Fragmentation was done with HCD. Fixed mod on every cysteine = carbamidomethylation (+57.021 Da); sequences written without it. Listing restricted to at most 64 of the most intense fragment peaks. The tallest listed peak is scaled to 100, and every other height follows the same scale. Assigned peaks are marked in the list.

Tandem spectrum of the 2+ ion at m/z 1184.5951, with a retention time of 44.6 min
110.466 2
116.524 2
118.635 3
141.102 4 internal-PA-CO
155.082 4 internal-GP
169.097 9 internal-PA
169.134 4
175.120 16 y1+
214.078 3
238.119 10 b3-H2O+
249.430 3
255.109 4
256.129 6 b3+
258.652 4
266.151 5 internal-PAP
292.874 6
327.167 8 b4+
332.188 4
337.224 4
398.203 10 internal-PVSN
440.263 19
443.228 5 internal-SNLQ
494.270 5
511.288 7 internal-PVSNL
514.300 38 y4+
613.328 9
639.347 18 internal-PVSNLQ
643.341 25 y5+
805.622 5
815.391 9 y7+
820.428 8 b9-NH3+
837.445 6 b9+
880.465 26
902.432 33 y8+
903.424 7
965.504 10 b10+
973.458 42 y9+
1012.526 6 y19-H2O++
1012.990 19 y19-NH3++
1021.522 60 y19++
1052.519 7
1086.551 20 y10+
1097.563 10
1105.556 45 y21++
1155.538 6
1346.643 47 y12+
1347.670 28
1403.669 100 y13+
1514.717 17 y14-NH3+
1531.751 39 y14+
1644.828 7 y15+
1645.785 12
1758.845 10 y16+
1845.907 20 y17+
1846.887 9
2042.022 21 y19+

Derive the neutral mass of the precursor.
The expression (m/z − 1.00728) × 2 evaluates to 2367.176 Da.

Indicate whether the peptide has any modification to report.
Yes: deamidation on Q19.

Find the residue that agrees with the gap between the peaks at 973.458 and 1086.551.
The distance between the peaks is 113.093, which fits the residue mass of leucine or isoleucine (L/I), 113.084.

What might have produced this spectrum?
ASPAPVSNLQGPYLASGDQ(deam)PLER
Confidence in the match: very high

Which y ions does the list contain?
y1, y4, y5, y7, y8, y9, y10, y12, y13, y14, y15, y16, y17, y19 and y21.

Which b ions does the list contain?
b3, b4, b9 and b10.

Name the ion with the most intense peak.
m/z: 1403.669 | Ion: y13+ | Description: the last 13 residues (GPYLASGDQPLER), charge 1+

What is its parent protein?
Voltage-dependent L-type calcium channel subunit beta-1 (CACNB1, Q02641), residues 435 to 457.